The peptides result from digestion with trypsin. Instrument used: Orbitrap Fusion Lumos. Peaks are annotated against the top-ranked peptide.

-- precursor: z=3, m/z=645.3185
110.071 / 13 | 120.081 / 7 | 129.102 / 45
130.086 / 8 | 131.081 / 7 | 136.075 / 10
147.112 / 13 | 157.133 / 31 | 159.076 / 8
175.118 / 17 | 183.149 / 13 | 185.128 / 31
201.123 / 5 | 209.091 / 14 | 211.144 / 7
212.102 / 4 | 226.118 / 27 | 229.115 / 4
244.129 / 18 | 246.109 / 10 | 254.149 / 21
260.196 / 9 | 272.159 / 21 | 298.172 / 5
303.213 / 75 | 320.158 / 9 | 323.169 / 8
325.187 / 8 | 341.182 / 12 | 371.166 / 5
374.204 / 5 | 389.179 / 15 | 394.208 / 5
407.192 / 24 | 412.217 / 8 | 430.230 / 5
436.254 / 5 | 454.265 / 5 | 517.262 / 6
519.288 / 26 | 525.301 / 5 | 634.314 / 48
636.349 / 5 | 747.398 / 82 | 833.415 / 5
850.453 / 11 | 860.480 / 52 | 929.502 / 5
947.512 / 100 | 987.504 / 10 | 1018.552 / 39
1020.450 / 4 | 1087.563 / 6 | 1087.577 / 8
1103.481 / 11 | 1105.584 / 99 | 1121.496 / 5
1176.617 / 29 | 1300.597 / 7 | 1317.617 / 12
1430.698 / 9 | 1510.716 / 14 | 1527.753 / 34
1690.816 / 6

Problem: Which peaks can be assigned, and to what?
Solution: y1 = 147.11, y2 = 260.20, y8 = 987.50, y11 = 1317.62, y12 = 1430.70, y13 = 1527.75, y14 = 1690.82, b2 = 244.13, b3 = 407.19, y1-18 = 129.10, y1-17 = 130.09, y11-17 = 1300.60, y13-17 = 1510.72, b2-18 = 226.12, b3-18 = 389.18, internal-YPL = 374.20, Imm-H = 110.07, Imm-F = 120.08, Imm-Y = 136.08

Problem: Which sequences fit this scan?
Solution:
#1 DKYPLSENHNNNTFLK, near certain, 99%

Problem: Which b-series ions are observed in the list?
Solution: b2 and b3.